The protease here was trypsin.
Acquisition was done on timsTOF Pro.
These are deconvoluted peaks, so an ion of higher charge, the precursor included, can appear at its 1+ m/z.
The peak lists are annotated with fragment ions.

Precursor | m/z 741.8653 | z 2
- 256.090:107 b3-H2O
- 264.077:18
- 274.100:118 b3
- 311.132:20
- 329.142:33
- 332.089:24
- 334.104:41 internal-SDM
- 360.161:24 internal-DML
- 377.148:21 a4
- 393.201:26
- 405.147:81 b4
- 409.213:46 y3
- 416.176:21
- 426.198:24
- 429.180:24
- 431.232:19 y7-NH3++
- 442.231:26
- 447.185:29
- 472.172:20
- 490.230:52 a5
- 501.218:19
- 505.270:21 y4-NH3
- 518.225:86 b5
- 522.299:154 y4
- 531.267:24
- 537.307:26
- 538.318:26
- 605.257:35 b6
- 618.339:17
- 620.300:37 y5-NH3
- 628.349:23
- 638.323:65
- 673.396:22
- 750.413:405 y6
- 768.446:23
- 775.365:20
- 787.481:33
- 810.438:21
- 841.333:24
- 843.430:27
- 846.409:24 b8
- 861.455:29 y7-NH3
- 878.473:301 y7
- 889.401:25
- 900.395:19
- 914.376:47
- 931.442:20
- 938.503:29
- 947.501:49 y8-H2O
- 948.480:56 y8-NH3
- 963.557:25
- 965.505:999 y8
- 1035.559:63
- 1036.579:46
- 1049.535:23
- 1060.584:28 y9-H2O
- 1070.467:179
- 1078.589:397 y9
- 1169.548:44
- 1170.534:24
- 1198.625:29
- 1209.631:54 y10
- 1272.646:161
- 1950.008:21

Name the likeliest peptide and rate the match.
1. ASDMLSQLDLFSR	99%

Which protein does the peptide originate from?
Immunoglobulin-binding protein 1b (Igbp1b, Q9QZ29), residues 53 to 65.

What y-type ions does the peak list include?
y3, y4, y6, y7, y8, y9 and y10.

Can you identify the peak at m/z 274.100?
The ion b3 accounts for m/z 274.100: the first 3 residues (ASD), charge 1+.

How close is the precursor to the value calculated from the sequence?
That is an error of -1.6 ppm, since the calculated m/z is 741.8665.